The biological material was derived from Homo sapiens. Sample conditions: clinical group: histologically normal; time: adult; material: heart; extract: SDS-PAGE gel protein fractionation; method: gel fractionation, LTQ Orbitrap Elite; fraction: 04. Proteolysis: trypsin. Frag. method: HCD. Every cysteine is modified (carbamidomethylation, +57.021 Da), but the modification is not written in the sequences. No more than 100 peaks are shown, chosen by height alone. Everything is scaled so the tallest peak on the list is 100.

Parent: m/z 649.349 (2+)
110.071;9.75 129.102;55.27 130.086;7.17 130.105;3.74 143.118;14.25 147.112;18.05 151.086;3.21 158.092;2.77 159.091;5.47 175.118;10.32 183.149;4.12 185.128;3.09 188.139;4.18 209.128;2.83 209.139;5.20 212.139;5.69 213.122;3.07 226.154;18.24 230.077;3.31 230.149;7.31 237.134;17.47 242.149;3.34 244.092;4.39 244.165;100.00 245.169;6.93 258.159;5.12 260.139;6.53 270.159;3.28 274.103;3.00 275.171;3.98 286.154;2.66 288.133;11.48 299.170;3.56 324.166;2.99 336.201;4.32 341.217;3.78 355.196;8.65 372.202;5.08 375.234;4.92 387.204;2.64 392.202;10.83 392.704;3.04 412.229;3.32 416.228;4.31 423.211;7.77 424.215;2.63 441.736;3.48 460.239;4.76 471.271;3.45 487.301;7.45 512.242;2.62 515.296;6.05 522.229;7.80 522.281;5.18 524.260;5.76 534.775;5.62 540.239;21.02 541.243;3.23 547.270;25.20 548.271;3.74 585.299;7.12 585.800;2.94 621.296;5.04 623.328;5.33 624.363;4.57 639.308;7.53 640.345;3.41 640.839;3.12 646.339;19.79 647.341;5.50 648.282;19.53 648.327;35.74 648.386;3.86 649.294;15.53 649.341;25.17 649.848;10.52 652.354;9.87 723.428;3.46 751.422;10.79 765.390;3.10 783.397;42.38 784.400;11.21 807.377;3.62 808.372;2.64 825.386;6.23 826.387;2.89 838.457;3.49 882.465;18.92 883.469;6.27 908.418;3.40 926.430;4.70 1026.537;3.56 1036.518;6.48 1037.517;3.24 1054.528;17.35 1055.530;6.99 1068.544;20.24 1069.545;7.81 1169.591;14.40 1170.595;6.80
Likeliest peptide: KTWVHVSSEPK
Probability correct: 99%
Intensity explained: 70%
Protein: Titin (TTN, Q8WZ42)
Protein's organism: Homo sapiens
Observed mass: 1296.683 Da
Order taken from the database: S8-E9
Labelled peaks:
Imm-H 110.071
y1-H2O 129.102
y1-NH3 130.086
y1-H2O M+1 130.105
y1 147.112
Imm-W 159.091
int. VH-CO 209.139
b2-H2O 212.139
b2-NH3 213.122
y2-H2O 226.154
b2 230.149
int. VH 237.134
y2 244.165
y2 M+1 245.169
int. WV-CO 258.159
int. TW-CO 260.139
int. WV 286.154
int. TW 288.133
int. HVS 324.166
int. VHV 336.201
y3-H2O 355.196
int. TWV 387.204
y7²⁺ 392.202
y7²⁺ M+1 392.704
b3 416.228
int. WVH 423.211
int. WVH M+1 424.215
y8²⁺ 441.736
y4 460.239
a4 487.301
b4 515.296
int. WVHV 522.281
int. TWVH 524.260
y9²⁺ 534.775
y5 547.270
y5 M+1 548.271
y10²⁺ 585.299
y10²⁺ M+1 585.800
a5 624.363
parent-H2O²⁺ 640.345
parent-NH3²⁺ 640.839
y6 646.339
y6 M+1 647.341
b5 652.354
a6 723.428
b6 751.422
y7-H2O 765.390
y7 783.397
y7 M+1 784.400
b7 838.457
y8 882.465
y8 M+1 883.469
a9 1026.537
b9-H2O 1036.518
b9-H2O M+1 1037.517
b9 1054.528
b9 M+1 1055.530
y9 1068.544
y9 M+1 1069.545
y10 1169.591
y10 M+1 1170.595